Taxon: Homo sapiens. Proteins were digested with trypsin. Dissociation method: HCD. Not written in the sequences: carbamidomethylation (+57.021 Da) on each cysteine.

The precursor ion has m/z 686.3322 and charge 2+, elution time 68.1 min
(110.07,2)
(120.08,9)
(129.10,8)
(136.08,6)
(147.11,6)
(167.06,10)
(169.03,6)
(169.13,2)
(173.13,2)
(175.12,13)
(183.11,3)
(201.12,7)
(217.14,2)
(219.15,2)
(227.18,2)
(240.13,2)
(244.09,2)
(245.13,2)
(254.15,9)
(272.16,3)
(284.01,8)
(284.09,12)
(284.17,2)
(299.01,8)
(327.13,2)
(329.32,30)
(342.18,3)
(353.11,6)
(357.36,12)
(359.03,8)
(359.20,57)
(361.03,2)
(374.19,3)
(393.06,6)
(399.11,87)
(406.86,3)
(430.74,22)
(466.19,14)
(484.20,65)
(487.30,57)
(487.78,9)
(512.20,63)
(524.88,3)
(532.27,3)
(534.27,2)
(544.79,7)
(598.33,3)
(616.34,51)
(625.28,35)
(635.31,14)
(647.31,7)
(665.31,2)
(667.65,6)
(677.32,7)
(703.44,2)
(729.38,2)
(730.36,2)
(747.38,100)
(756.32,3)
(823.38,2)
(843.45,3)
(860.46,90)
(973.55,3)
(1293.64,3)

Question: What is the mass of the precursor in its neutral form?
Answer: Mass (neutral) 1370.650 Da, computed as (m/z − 1.00728) × 2.

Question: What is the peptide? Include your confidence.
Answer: {"[-17.0265]-QGDDILMEKPSR": "almost certain"}

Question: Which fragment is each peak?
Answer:
175.12  y1
359.20  y3
487.30  y4
616.34  y5
747.38  y6
374.19  y6^2
860.46  y7
430.74  y7^2
973.55  y8
544.79  y9^2
284.09  b3
399.11  b4
512.20  b5
625.28  b6
756.32  b7
342.18  y3-17
598.33  y5-18
729.38  y6-18
730.36  y6-17
843.45  y7-17
484.20  a5
677.32  prec-18^2
217.14  internal LM-28
227.18  internal IL
245.13  internal LM

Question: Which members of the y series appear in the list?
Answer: y1, y3, y4, y5, y6, y7, y8 and y9.